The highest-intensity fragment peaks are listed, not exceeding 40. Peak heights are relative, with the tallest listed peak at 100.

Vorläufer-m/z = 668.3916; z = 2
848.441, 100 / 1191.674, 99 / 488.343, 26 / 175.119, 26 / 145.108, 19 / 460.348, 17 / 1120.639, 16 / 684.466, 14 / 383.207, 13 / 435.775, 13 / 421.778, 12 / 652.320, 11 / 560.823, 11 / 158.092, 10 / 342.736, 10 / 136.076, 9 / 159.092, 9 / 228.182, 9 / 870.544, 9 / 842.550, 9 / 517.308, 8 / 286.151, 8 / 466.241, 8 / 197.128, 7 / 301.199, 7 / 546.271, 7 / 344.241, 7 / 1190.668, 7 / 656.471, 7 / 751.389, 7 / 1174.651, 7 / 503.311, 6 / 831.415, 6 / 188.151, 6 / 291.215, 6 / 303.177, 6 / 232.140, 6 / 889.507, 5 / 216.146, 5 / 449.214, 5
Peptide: [iTRAQ4plex]-AK[iTRAQ4plex]PVWYAGR, 0.99
Molecular formula: C58[13C]6H98N16[15N]2O13; Monoisotopic mass: 1334.7703 Da; Matched intensity: 71%; Cleavages seen: 8 of 8; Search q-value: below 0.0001; Protein match: 2-oxoglutarate dehydrogenase complex component E1 (Ogdh, Q60597); Species: Mus musculus; Neutral mass: 1334.769 Da; Order not shown by the fragments: none
Marked peaks:
y1 175.119
y2 232.140
y3 303.177
y4 466.241
y5 652.320
y6 751.389
y7 848.441
y8 1120.639
y8^2+ 560.823
b1 216.146
b2 488.343
b4 684.466
b4^2+ 342.736
b5 870.544
b5^2+ 435.775
b6^2+ 517.308
y1-17 158.092
y3-17 286.151
y4-17 449.214
y7-17 831.415
a1 188.151
a2 460.348
a4 656.471
a5 842.550
internal PV 197.128
internal PVW 383.207
internal PVWY 546.271
imm(Y) 136.076
imm(W) 159.092
whole tag 145.108

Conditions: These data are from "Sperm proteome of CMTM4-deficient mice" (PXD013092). Sample species: Mus musculus. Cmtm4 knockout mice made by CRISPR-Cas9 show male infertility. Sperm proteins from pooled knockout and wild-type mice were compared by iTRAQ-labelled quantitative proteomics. Sample details: material: sperm; itraq mix: Cmtm4 knockout and wild type. Enzyme used for proteolysis: trypsin. Spectrometer: Q Exactive.